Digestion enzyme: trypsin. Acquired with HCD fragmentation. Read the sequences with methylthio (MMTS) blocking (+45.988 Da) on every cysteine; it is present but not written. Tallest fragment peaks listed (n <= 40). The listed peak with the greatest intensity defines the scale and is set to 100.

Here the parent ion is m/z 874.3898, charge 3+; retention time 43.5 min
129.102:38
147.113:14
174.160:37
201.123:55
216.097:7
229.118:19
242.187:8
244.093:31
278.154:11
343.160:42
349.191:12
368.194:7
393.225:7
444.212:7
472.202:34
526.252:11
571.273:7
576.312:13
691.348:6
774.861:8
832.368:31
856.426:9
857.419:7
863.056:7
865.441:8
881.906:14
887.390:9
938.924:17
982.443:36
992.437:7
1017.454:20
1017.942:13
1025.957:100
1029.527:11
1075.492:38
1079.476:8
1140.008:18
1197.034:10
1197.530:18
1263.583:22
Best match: DLNEVSSNVDRGQQSGEDDLNAMK
Estimated probability: 0.90
Modified residues: none
Chemical formula: C103H169N33O45S
Calculated monoisotopic mass: 2620.1671 Da
Precursor mass error: -7.4 ppm
Share of listed intensity explained: 80%
Assigned peaks: y1-H2O = 129.102, y1 = 147.113, a2 = 201.123, internal QS = 216.097, b2 = 229.118, internal NE = 244.093, y2 = 278.154, b3 = 343.160, y3 = 349.191, a4 = 444.212, b4 = 472.202, b5 = 571.273, y5 = 576.312, y6 = 691.348, y14^2+ = 774.861, y15^2+ = 832.368, y16^2+ = 881.906, y17^2+ = 938.924, y18^2+ = 982.443, y9 = 992.437, y19-NH3^2+ = 1017.454, y19^2+ = 1025.957, y20^2+ = 1075.492, y10 = 1079.476, y21^2+ = 1140.008, y22^2+ = 1197.034, y22^2+ iso1 = 1197.530